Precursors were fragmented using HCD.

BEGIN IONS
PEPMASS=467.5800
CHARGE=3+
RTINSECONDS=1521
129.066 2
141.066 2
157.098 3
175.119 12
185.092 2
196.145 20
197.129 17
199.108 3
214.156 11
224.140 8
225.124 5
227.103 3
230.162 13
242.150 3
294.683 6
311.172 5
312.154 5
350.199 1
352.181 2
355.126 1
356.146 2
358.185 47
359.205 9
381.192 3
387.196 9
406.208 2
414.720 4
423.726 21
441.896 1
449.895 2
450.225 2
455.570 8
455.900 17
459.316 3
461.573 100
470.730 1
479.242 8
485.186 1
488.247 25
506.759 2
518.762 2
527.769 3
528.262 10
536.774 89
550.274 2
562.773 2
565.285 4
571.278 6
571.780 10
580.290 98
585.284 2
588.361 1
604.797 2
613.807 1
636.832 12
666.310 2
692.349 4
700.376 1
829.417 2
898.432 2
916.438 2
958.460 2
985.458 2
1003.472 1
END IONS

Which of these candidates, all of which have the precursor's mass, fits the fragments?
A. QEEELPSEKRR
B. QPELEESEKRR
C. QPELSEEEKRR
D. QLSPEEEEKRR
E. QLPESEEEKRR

It's D: QLSPEEEEKRR. Matched b and y ions per candidate: 7 for A, 7 for B, 9 for C, 13 for D and 11 for E.

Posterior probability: 90%
Ion assignments: 157.098 (int SP-CO), 175.119 (y_1), 185.092 (int SP), 199.108 (int PE-CO), 214.156 (a_2), 224.140 (b_2-H2O), 225.124 (b_2-NH3), 227.103 (int PE), 230.162 (y_3++), 242.150 (b_2), 294.683 (y_4++), 311.172 (b_3-H2O), 312.154 (b_3-NH3), 350.199 (y_5-H2O++), 356.146 (int PEE), 358.185 (y_8+++), 359.205 (y_5++), 387.196 (y_9+++), 414.720 (y_6-H2O++), 423.726 (y_6++), 459.316 (y_3), 461.573 (prec-H2O+++), 479.242 (y_7-H2O++), 485.186 (int PEEE), 488.247 (y_7++), 527.769 (y_8-H2O++), 528.262 (y_8-NH3++), 536.774 (y_8++), 571.780 (y_9-NH3++), 580.290 (y_9++), 588.361 (y_4), 604.797 (b_10-H2O++), 613.807 (b_10++), 636.832 (y_10++), 666.310 (b_6-H2O), 700.376 (y_5-NH3), 829.417 (y_6-NH3), 958.460 (y_7-NH3)